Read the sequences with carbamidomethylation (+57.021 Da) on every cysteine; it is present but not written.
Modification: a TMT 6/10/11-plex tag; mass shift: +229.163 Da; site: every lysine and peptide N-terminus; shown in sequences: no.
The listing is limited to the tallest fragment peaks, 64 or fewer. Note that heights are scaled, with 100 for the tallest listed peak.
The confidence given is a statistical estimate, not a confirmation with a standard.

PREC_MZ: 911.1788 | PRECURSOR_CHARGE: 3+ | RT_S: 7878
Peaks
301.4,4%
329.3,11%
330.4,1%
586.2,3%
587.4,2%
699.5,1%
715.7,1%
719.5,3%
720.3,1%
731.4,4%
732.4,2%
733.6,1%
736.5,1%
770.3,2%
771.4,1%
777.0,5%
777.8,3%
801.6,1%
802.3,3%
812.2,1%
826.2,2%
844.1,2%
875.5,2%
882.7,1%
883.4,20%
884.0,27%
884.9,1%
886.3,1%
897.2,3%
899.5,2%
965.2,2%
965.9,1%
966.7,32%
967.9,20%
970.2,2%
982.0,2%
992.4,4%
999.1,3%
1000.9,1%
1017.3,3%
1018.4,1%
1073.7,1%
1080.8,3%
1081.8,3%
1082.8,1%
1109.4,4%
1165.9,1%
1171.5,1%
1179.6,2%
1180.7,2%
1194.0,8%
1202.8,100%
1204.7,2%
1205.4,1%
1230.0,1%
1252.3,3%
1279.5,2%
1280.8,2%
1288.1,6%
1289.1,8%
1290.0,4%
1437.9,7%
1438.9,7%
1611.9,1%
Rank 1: VPFYGEQENKDPVAIALAGVR (99%)
Chemical formula: C119[13C]8H201N29[15N]2O35 | Mass error: +1.3 ppm | Matched intensity: 31% | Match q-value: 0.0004 | Protein: signal-recognition-particle GTPase (PAPYR_2106, A0ABQ8UQT5) | Position in protein: 157-177 | Observed mass: 2730.515 Da
Assignments: a1 301.4, b1 329.3, y6 586.2, y13^2 777.0, b10^2 826.2, b11^2 883.4, y10 966.7, y10 13C 967.9, b14^2 1017.3, b16^2 1109.4, y12 1438.9

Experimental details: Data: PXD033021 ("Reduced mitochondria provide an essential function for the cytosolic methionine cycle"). Organism: Paratrimastix pyriformis. Sample details: material: cells; tmt channels: differential centrifugation subcellular fractions (LOPIT). Proteins were proteolysed with trypsin. Acquisition: CID on Orbitrap Fusion. Fragment masses are of low resolution, good to about 0.5 m/z.